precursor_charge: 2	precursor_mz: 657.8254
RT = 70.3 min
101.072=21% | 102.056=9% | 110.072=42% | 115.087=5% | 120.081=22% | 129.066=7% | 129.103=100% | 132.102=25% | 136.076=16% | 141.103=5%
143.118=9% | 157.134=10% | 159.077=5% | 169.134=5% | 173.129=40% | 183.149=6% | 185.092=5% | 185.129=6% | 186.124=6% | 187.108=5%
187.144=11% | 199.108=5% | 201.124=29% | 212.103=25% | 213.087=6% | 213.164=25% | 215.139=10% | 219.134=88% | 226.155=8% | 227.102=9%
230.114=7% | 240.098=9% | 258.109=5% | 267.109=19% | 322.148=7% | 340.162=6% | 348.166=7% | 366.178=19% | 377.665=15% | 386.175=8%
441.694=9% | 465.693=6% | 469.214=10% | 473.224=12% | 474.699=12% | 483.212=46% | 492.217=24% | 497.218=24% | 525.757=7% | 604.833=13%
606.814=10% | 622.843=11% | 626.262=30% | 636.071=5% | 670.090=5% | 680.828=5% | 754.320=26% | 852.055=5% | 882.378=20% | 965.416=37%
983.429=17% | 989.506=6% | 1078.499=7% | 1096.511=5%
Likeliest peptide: HEVMEQQTLSI
Confidence in the match: 0.50
Not ruled out: HEVMEQQTISI (confidence 0.50)
Fragment ions (first sequence):
  219.134 y2
  483.212 b8-H2O^2
  110.072 imm(H)
  965.416 b8-H2O
  626.262 b5
  201.124 y2-H2O
  754.320 b6
  212.103 internal QT-H2O
  132.102 y1
  497.218 b4
  492.217 b8^2
  101.072 imm(Q)
  882.378 b7
  366.178 b3
  267.109 b2
  983.429 b8
  377.665 b6^2
  187.144 internal TL-CO
  215.139 internal TL
  102.056 imm(E)
  441.694 b7^2
  240.098 internal EQ-H2O
  1078.499 b9-H2O
  230.114 internal QT
  348.166 b3-H2O
  1096.511 b9
  258.109 internal EQ

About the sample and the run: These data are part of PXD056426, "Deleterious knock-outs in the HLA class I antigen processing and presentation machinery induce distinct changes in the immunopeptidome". Sampled organism(s): Homo sapiens. Sample conditions: strain: HAP1; material: cultured cells; extract: HLA class I immunopeptides (W6/32 immunoprecipitation). The experiment did not involve protease digestion of the sample. Note that the data were acquired on Q Exactive HF with HCD fragmentation.